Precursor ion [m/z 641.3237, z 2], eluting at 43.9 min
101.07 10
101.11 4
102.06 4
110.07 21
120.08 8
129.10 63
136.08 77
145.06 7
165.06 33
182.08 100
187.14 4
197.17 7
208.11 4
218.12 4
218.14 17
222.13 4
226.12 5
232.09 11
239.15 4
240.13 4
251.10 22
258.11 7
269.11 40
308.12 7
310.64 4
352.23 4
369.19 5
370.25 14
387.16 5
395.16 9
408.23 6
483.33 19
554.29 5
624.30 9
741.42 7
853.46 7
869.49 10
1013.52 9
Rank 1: KQIIEEQSGSY
Match confidence: confident
Calculated monoisotopic mass: 1280.6248 Da
Precursor error: +6.2 ppm
Protein's organism: Homo sapiens
Observed mass: 1280.633 Da
Order not fixed by the main ion series: K1-I3, S8-G9
Peak identities:
ion	m/z
immonium Q	101.07
a1	101.11
immonium E	102.06
immonium Y	136.08
int SG	145.06
y1	182.08
int SGS	232.09
b2-H2O	239.15
b2-NH3	240.13
y2-H2O	251.10
int EQ	258.11
y2	269.11
y3-H2O	308.12
b3-H2O	352.23
b3	370.25
y4-H2O	395.16
b4	483.33
b6	741.42
b7	869.49
b9	1013.52

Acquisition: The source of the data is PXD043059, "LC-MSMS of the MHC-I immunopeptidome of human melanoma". Species: Homo sapiens. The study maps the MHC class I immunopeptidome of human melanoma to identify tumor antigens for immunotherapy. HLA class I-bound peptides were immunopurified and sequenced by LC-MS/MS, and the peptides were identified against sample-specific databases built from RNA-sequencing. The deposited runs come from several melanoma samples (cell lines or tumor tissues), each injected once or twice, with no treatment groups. Tissue or cell lysis in CHAPS buffer, MHC I immunoprecipitation with W6/32 antibody beads, acid elution, C18 stage-tip peptide isolation; nanoLC-MS/MS on Orbitrap (Q Exactive HF / HF-X), positive mode, data-dependent acquisition. Conditions of this sample: extract: MHC class I immunoprecipitated peptides. Peptides analyzed as is, no protease digest.